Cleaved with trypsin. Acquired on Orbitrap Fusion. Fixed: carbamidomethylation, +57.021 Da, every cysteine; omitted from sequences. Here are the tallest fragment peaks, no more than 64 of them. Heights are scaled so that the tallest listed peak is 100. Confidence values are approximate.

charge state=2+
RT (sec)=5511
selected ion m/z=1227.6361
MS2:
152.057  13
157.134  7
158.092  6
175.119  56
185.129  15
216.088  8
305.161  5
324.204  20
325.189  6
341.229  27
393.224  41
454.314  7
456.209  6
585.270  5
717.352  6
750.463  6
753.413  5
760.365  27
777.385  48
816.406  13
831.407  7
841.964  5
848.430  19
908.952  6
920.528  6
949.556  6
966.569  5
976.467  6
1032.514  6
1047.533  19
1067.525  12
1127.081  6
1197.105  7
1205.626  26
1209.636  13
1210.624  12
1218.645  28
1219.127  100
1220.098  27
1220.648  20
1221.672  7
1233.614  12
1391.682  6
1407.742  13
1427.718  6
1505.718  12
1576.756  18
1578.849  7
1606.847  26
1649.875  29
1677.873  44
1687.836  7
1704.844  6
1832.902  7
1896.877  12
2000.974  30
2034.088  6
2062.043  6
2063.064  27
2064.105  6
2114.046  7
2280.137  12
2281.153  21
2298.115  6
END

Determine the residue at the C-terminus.
Arginine (R)

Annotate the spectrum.
  175.119 y1
  393.224 y3
  777.385 y7
  848.430 y8
  976.467 y9
  1047.533 y10
  1233.614 y11
  1391.682 y13
  1505.718 y14
  1576.756 y15
  1832.902 y17
  2000.974 y19
  2114.046 y20
  185.129 b2
  341.229 b3
  454.314 b4
  750.463 b7
  949.556 b9
  1221.672 b12
  1407.742 b13
  1606.847 b15
  1677.873 b16
  2062.043 b20
  2280.137 b22
  158.092 y1-NH3
  305.161 y2-NH3
  760.365 y7-NH3
  831.407 y8-NH3
  1127.081 y21-NH3++
  324.204 b3-NH3
  157.134 a2
  1578.849 a15
  1218.645 precursor-H2O++
  1219.127 precursor-NH3++
  456.209 int. PGTEA
  2281.153 b22 13C

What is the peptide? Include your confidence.
AIRLPAQQANSAWAQAPGTEAFR
Posterior probability: 0.99

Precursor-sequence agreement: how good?
Expected m/z 1227.6355; deviation +0.5 ppm.

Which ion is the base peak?
m/z 1219.127, ion precursor-NH3++, the whole peptide after loss of ammonia.

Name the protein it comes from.
PQQ enzyme repeat family protein (SPO2329, Q5LR03, Ruegeria pomeroyi), residues 39 to 61.